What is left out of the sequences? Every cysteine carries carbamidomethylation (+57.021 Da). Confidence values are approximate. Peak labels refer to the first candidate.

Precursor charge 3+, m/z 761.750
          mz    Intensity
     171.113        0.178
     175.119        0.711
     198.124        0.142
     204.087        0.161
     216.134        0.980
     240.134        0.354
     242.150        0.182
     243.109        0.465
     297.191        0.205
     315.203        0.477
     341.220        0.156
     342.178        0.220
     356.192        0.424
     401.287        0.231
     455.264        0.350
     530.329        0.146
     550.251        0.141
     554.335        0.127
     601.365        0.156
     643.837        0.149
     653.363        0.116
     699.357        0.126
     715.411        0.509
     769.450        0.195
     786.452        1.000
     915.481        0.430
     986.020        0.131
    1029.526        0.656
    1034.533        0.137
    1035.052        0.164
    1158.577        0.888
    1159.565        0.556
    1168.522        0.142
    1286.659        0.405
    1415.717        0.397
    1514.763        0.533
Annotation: y7 (786.452), b2 (216.134), y10 (1158.577), y1 (175.119), y9 (1029.526), y13 (1514.763), y6 (715.411), b3 (315.203), internal-NQ (243.109), y8 (915.481), internal-NQL (356.192), y11 (1286.659), y12 (1415.717), internal-VNQL (455.264), y3 (401.287), internal-VNQ (342.178), b3-H2O (297.191), b7 (769.450), internal-QL (242.150), y5 (601.365), internal-QLV (341.220), y11²⁺ (643.837), y4 (530.329), b2-H2O (198.124), b10-H2O²⁺ (554.335), y12-H2O²⁺ (699.357), b6-NH3 (653.363)
Proposed peptides:
- SKVNQLVVEKENEANAELLR, almost certain
Modified residues: none; Formula: C97H167N29O34; Explained intensity: 84%; Backbone bonds with an ion: 14 of 19; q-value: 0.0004; Source protein: MIB/HERC2 domain-containing protein (DPMN_061414, A0A9D4HIF4); Species: Dreissena polymorpha; Residues whose order the peaks leave open: S1-K2, N4-V7

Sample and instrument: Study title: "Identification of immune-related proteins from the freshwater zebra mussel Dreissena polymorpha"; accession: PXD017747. The sample was obtained from Dreissena polymorpha. The proteins underwent trypsin digestion. Instrument = Q Exactive HF.